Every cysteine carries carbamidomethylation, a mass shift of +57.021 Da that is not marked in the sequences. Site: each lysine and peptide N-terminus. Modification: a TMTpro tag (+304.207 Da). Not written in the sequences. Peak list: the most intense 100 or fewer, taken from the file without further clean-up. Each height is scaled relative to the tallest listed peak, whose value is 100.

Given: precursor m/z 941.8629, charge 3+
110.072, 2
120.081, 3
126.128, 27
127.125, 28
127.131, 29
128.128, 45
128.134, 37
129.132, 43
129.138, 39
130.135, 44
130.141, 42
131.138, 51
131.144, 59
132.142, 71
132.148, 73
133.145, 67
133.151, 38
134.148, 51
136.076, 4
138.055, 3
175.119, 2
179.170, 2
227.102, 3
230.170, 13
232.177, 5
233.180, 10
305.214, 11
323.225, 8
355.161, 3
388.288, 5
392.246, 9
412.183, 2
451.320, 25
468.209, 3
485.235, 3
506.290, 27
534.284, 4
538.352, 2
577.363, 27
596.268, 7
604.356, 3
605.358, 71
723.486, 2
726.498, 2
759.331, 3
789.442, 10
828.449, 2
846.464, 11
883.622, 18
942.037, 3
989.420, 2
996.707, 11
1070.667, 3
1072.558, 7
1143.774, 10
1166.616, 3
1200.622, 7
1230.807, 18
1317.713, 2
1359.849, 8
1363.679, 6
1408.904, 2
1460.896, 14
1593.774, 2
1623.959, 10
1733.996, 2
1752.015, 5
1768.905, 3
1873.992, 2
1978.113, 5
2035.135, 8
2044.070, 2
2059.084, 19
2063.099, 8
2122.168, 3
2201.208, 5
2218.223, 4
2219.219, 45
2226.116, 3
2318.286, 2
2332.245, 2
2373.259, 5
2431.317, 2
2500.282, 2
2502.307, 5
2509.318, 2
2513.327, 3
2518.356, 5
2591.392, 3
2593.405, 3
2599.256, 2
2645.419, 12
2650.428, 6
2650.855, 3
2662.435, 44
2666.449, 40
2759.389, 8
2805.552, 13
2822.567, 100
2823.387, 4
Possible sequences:
1. SNVPSGPEQYTESFIKK | 99%
Mods: only the fixed ones; Formula: C109[13C]21H206N24[15N]6O38; Error: +1.2 ppm; Bonds covered: 15 of 16; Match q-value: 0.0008; Species: Python bivittatus; Precursor neutral mass: 2822.567 Da
Annotated peaks: 451.320 y1+, 883.622 y2+, 996.707 y3+, 1143.774 y4+, 1230.807 y5+, 1359.849 y6+, 1460.896 y7+, 1623.959 y8+, 1752.015 y9+, 1978.113 y11+, 2035.135 y12+, 2122.168 y13+, 2219.219 y14+, 2318.286 y15+, 392.246 b1+, 506.290 b2+, 605.358 b3+, 789.442 b5+, 846.464 b6+, 1072.558 b8+, 1200.622 b9+, 1363.679 b10+, 1593.774 b12+, 2373.259 b16+, 1733.996 y9-H2O+, 2201.208 y14-H2O+, 828.449 b6-H2O+, 577.363 a3+, 227.102 internal PE, 355.161 internal PEQ, 412.183 internal GPEQ, 468.209 internal PSGPE, 596.268 internal PSGPEQ, 120.081 immonium F, 136.076 immonium Y, 305.214 cleaved tag, 126.128 tag reporter, 127.125 tag reporter, 127.131 tag reporter, 128.128 tag reporter, 128.134 tag reporter, 129.132 tag reporter, 129.138 tag reporter, 130.135 tag reporter, 130.141 tag reporter, 131.138 tag reporter, 131.144 tag reporter, 132.142 tag reporter, 132.148 tag reporter, 133.145 tag reporter, 133.151 tag reporter, 134.148 tag reporter

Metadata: Species sampled: Python bivittatus. Sample details: material: heart ventricle tissue; mixed: pooled feeding timepoints (TMT multiplex). Protease used: trypsin. The instrument used was Q Exactive HF-X. Charge deconvolution was applied to those fragments whose charge was readable.